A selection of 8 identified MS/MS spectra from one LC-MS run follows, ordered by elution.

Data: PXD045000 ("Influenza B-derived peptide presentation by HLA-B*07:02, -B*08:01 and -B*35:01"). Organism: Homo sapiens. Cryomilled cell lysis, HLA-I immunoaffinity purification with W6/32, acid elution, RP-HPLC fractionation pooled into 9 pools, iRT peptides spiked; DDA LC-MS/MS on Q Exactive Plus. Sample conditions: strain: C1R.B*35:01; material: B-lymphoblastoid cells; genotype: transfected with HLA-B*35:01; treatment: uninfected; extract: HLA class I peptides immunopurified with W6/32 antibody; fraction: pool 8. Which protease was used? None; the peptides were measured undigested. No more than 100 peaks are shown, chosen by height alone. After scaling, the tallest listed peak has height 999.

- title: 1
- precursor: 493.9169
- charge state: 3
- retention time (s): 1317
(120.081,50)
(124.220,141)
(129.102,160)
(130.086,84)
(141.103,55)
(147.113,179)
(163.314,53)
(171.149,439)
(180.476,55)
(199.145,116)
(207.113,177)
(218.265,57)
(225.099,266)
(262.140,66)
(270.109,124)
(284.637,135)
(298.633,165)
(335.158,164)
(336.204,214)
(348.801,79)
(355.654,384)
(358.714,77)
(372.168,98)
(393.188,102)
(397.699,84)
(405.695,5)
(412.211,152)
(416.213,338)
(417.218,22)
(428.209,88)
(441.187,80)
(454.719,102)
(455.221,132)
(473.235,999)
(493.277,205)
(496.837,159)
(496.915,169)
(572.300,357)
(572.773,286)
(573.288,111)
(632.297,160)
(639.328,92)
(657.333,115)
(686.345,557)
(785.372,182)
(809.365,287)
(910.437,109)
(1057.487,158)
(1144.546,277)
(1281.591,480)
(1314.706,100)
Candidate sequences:
  VVHSFSHNVGPGDK [99%]
Annotated peaks: imm F (120.08) | y1-H2O (129.10) | y1-NH3 (130.09) | y1 (147.11) | a2 (171.15) | b2 (199.15) | internal HS (225.10) | y2 (262.14) | internal PGD (270.11) | y7-NH3 2+ (335.16) | b3 (336.20) | internal HSF (372.17) | b7 2+ (397.70) | y8 2+ (412.21) | y4 (416.21) | y4 isotope (417.22) | b8 2+ (454.72) | y5-H2O (455.22) | y5 (473.24) | y6 (572.30) | y11 2+ (572.77) | y12-H2O 2+ (632.30) | b6-H2O (639.33) | b6 (657.33) | y7 (686.35) | y9 (910.44) | y10 (1057.49) | y11 (1144.55) | y12 (1281.59)

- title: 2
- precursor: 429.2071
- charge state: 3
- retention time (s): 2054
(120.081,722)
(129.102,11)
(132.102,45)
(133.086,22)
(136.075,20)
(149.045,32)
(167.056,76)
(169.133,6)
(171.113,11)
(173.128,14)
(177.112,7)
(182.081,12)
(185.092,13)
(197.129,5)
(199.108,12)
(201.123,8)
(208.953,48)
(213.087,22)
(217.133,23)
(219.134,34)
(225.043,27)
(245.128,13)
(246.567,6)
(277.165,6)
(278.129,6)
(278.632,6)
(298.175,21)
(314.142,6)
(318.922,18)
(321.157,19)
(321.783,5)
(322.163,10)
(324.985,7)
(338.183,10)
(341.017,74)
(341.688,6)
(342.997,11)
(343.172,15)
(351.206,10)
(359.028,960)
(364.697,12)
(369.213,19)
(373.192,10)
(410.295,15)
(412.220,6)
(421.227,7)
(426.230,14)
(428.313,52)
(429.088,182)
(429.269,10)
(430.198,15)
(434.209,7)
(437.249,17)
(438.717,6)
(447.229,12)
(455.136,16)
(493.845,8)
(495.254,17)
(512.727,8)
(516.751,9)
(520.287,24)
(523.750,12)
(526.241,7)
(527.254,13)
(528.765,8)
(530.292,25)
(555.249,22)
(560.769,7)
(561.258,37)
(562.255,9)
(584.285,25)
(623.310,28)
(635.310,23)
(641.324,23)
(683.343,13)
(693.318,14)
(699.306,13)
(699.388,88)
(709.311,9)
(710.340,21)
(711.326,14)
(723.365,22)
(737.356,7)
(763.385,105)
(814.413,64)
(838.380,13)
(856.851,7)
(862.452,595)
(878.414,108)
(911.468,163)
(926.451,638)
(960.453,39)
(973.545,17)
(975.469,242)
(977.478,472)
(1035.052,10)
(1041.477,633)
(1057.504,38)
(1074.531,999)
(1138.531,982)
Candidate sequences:
  FPDARDM[Oxidation]VRY [99%]
Annotated peaks: imm F (120.08) | imm Y (136.08) | y1 (182.08) | a2 (217.13) | b2 (245.13) | y2-NH3 (321.16) | y2 (338.18) | internal DAR (343.17) | y3 (437.25) | y8-NH3 2+ (512.73) | y4-CH4SO (520.29) | internal PDARD (555.25) | y9-H2O 2+ (560.77) | y9-NH3 2+ (561.26) | y4 (584.29) | y5-CH4SO (635.31) | y5 (699.31) | y6-NH3 (838.38) | y7-CH4SO (862.45) | y7 (926.45) | y8-CH4SO (977.48) | y8 (1041.48) | y9-CH4SO (1074.53) | y9 (1138.53)

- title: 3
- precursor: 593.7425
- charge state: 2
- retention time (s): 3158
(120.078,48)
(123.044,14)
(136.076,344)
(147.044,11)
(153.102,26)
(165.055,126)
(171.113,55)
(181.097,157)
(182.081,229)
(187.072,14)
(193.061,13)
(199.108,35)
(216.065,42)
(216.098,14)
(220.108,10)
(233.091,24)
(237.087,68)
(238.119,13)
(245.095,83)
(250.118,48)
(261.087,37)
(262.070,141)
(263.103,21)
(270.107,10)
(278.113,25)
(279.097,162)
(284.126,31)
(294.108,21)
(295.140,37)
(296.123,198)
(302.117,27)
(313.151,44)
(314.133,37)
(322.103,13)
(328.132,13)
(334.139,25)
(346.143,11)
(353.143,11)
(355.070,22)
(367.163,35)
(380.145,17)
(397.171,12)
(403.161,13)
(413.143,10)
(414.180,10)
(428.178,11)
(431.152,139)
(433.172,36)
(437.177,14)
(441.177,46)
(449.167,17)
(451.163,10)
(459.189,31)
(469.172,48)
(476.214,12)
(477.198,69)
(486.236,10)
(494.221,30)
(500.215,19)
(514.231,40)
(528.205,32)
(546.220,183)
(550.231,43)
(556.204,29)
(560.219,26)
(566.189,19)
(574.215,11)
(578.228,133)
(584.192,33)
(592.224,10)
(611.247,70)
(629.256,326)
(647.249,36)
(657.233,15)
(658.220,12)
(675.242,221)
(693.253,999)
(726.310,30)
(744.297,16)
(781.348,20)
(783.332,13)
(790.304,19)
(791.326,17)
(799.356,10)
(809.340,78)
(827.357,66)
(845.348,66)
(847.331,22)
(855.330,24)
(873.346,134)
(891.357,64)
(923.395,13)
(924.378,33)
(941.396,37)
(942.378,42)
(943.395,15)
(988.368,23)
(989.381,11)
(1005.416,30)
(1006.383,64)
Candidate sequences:
  M[Oxidation]PGEFDPTNY [95%]
Annotated peaks: imm F (120.08) | imm Y (136.08) | internal PT-CO (171.11) | b2-CH4SO (181.10) | y1 (182.08) | internal GE (187.07) | internal PT (199.11) | internal TN (216.10) | b3-CH4SO (238.12) | b2 (245.10) | internal FD (263.10) | y2-H2O (278.11) | y2-NH3 (279.10) | internal PTN-H2O (295.14) | y2 (296.12) | b3 (302.12) | internal PTN (313.15) | internal DPT (314.13) | internal GEF (334.14) | b4-CH4SO (367.16) | y3-NH3 (380.15) | y3 (397.17) | a4 (403.16) | b4-H2O (413.14) | internal DPTN (428.18) | b4 (431.15) | internal GEFD (449.17) | y4-H2O (476.21) | y4-NH3 (477.20) | y4 (494.22) | b5-CH4SO (514.23) | internal PGEFD (546.22) | a5 (550.23) | b5-H2O (560.22) | b5 (578.23) | b6-CH4SO (629.26) | b6-H2O (675.24) | b6 (693.25) | b7-CH4SO (726.31) | b7 (790.30) | b8-CH4SO (827.36) | b8-H2O (873.35) | b8 (891.36) | y8-H2O (924.38) | b9-CH4SO (941.40) | y8 (942.38) | b9-NH3 (988.37)

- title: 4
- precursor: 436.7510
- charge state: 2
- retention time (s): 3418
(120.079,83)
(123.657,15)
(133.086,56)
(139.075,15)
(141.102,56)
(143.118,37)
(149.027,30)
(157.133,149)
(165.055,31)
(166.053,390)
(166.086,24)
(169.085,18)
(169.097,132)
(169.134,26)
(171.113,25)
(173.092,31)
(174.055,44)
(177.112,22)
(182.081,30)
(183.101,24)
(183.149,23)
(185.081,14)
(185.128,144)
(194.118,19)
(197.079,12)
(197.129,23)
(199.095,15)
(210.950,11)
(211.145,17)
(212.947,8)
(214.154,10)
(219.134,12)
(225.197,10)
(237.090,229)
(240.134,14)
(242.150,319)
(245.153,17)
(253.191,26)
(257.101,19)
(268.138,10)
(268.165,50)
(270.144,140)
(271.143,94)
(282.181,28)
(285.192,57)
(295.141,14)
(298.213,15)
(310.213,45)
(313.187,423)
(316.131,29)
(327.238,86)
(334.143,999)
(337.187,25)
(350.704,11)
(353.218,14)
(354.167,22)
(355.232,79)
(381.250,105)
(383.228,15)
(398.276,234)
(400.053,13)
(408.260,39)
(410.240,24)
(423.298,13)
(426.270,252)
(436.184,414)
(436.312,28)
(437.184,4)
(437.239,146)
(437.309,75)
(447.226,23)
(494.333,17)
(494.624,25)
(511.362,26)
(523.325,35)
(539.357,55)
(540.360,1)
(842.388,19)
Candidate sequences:
  IAGIAIPAM[Oxidation] [99%]
Annotated peaks: internal PA-CO (141.10) | internal GI-CO (143.12) | a2 (157.13) | y1 (166.05) | internal PA (169.10) | internal GI (171.11) | y2-CH4SO (173.09) | internal IP-CO (183.15) | b2 (185.13) | internal IP (211.15) | a3 (214.15) | y2 (237.09) | b3 (242.15) | y3-CH4SO (270.14) | internal AIP (282.18) | internal IAI (298.21) | internal AGIA (313.19) | y3-H2O (316.13) | a4 (327.24) | y3 (334.14) | internal AIPA (353.22) | b4 (355.23) | y4-CH4SO (383.23) | a5 (398.28) | b5-H2O (408.26) | b5 (426.27) | y4 (447.23) | a6 (511.36) | b6 (539.36) | b6 isotope (540.36)

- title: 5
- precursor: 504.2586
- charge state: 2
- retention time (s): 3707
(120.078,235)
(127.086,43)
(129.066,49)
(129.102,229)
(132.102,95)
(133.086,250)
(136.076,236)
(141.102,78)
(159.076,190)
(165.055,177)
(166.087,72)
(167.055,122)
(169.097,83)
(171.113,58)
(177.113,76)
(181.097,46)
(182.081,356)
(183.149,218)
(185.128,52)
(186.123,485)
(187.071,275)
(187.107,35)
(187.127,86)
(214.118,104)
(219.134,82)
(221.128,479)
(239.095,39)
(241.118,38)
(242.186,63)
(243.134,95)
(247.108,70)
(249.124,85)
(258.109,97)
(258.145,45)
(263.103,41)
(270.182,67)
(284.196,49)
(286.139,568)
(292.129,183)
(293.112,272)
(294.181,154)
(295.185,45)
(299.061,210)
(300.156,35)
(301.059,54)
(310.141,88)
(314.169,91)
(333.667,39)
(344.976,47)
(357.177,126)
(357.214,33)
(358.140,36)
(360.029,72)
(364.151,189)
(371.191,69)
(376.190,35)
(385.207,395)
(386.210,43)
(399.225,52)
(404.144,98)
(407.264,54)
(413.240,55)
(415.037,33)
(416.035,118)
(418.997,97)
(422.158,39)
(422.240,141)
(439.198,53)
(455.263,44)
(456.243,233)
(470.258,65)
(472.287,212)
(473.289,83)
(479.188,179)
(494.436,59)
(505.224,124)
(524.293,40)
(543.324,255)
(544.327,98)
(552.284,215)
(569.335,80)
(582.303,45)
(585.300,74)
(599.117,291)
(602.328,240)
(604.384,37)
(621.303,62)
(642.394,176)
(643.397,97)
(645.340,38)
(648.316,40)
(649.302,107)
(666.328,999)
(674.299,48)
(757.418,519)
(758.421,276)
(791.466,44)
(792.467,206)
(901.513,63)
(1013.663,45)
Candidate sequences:
  DAVVALEQY [99%]
Annotated peaks: imm Y (136.08) | a2 (159.08) | y1 (182.08) | b2 (187.07) | a3 (258.15) | internal AVV (270.18) | internal VAL (284.20) | b3 (286.14) | y2-H2O (292.13) | y2-NH3 (293.11) | y2 (310.14) | internal ALE (314.17) | a4 (357.21) | internal LEQ (371.19) | b4 (385.21) | b4 isotope (386.21) | internal VALE (413.24) | y3-NH3 (422.16) | b5 (456.24)

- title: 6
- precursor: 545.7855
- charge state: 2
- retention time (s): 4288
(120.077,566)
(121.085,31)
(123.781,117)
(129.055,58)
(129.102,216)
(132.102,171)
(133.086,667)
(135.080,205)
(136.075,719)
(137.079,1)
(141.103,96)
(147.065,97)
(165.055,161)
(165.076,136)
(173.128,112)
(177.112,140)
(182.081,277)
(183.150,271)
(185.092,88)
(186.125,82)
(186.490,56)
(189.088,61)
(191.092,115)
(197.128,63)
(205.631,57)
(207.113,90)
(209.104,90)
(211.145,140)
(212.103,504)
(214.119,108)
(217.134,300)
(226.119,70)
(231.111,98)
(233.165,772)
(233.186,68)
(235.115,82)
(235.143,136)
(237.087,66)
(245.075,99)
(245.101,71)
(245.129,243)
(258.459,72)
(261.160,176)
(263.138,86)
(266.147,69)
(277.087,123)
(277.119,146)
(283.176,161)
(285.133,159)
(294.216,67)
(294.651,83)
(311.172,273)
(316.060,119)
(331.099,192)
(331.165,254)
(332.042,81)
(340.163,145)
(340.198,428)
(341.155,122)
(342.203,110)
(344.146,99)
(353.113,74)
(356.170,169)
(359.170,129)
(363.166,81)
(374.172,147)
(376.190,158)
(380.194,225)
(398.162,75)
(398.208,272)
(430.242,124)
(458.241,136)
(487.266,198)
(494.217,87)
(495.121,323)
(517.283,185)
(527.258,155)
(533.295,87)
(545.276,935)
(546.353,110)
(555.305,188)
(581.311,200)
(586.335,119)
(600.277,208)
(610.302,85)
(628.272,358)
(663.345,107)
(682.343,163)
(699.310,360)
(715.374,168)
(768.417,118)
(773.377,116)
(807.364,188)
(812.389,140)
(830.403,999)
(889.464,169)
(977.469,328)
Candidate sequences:
  LFDEVFHAL [99%]
Annotated peaks: y1 (132.10) | a2 (233.17) | b2 (261.16) | y3 (340.20) | internal DEV (344.15) | internal FHA (356.17) | b3 (376.19) | y4 (487.27) | y5 (586.34) | y6 (715.37) | y7-H2O (812.39) | y7 (830.40) | y8 (977.47)

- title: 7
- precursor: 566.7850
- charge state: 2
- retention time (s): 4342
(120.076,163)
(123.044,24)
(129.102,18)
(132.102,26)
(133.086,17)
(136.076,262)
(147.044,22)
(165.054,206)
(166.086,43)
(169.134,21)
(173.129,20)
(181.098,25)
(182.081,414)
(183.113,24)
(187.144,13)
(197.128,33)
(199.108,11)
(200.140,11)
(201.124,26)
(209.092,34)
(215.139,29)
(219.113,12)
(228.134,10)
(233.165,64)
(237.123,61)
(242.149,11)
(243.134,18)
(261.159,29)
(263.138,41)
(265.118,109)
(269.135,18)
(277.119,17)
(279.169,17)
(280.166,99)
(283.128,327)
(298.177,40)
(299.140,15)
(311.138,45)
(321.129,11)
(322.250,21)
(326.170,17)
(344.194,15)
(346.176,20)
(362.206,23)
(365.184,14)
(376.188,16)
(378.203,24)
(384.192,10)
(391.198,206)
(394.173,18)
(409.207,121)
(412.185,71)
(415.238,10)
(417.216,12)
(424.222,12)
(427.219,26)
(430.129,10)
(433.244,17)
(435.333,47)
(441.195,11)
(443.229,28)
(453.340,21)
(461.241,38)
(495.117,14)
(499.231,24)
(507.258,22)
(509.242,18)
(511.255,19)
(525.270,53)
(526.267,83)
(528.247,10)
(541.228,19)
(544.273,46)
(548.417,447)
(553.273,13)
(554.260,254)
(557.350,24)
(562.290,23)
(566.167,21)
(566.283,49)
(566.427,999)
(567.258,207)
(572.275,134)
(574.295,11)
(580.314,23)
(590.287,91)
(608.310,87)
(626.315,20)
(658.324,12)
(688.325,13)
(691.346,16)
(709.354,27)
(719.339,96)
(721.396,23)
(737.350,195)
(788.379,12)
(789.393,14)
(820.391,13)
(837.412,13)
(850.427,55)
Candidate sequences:
  EPVTYFITY [99%]
Annotated peaks: imm Y (136.08) | y1 (182.08) | a2 (199.11) | b2-H2O (209.09) | y2-H2O (265.12) | y2 (283.13) | a3 (298.18) | b3 (326.17) | internal FIT-H2O (344.19) | internal FIT (362.21) | y3-H2O (378.20) | internal TYF-H2O (394.17) | b4-H2O (409.21) | internal TYF (412.19) | internal YFI (424.22) | b4 (427.22) | internal PVTY (461.24) | internal VTYF (511.26) | y4-H2O (525.27) | a5 (562.29) | b5-H2O (572.28) | b5 (590.29) | internal PVTYF (608.31) | y5-H2O (688.33) | a6 (709.35) | b6-H2O (719.34) | b6 (737.35) | b7 (850.43)

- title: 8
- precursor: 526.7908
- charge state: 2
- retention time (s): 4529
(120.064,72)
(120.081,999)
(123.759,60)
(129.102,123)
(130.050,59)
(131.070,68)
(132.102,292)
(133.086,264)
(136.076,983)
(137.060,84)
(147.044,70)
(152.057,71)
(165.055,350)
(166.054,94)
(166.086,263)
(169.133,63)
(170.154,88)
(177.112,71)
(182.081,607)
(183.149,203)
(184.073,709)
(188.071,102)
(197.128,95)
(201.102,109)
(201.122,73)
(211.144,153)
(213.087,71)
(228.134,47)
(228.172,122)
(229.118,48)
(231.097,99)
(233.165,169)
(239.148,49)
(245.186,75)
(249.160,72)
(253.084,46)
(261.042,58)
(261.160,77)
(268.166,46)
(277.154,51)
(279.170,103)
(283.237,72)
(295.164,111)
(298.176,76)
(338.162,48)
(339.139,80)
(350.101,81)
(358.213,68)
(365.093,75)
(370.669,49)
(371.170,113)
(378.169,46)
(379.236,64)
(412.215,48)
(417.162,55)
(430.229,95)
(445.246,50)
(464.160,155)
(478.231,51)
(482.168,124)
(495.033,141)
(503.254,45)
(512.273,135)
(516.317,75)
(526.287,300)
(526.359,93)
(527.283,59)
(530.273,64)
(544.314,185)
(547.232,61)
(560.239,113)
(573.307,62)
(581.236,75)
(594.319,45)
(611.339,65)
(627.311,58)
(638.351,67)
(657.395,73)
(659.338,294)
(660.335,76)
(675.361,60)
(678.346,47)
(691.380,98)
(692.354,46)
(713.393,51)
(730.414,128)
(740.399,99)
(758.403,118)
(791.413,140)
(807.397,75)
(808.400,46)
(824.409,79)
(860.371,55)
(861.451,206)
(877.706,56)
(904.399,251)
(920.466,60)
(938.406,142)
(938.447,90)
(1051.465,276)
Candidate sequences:
  FPLSVDVIY [99%]
Annotated peaks: imm F (120.08) | imm Y (136.08) | y1 (182.08) | y2-H2O (277.15) | y2 (295.16) | internal PLS (298.18) | b3 (358.21) | b4 (445.25) | internal PLSVD (512.27) | a5 (516.32) | b5 (544.31) | internal PLSVDV (611.34) | b6 (659.34) | a7 (730.41) | b7-H2O (740.40) | b7 (758.40)